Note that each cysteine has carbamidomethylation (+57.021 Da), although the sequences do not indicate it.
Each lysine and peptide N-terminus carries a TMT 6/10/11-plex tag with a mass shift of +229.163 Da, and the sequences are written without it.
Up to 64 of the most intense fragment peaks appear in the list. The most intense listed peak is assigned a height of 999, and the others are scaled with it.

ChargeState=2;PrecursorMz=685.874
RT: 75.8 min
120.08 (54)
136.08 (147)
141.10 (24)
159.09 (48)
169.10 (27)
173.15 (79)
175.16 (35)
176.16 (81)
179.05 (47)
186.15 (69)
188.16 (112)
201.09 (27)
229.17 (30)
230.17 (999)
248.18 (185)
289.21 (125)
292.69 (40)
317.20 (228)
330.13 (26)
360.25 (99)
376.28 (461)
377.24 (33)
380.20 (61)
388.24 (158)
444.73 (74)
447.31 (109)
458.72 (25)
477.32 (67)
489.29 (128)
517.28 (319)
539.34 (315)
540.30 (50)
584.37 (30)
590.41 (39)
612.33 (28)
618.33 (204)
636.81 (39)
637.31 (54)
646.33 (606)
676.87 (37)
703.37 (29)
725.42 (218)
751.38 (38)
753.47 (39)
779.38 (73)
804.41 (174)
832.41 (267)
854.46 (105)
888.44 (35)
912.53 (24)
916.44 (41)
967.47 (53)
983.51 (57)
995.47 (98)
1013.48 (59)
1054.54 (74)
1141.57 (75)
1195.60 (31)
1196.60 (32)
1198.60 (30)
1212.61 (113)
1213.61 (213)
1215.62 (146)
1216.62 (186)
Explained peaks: 376.28 = y(1) +K | 539.34 = y(2) +Y | 725.42 = y(3) +W | 854.46 = y(4) +E | 983.51 = y(5) +E | 1054.54 = y(6) +A | 317.20 = b(1) +S | 388.24 = b(2) +A | 517.28 = b(3) +E | 646.33 = b(4) +E | 832.41 = b(5) +W | 995.47 = b(6) +Y | 289.21 = a(1) | 360.25 = a(2) | 489.29 = a(3) | 618.33 = a(4) | 804.41 = a(5) | 967.47 = a(6) | 676.87 = p-H2O++ | 201.09 = internal-AE | 330.13 = internal-AEE | 136.08 = imm(Y) | 159.09 = imm(W) | 230.17 = intact tag
Peptide call: SAEEWYK (prob. 0.99)
Modifications: only the fixed ones
Calculated monoisotopic mass: 1369.7284 Da
Matched intensity: 66%
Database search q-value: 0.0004
From protein: Alpha-internexin (Ina, P46660)
Location: 282-288
Cleavage: one end was not made by the enzyme
Order not fixed by the main ion series: none

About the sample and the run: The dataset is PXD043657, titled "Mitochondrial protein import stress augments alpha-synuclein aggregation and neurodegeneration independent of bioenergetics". The sample was prepared from Mus musculus. Sample details: material: spinal cord, Triton X-100 insoluble fraction; extract: 0.5% Triton X-100 insoluble fraction. The peptides come from proteins digested with trypsin. Instrument of acquisition: Orbitrap Fusion Lumos.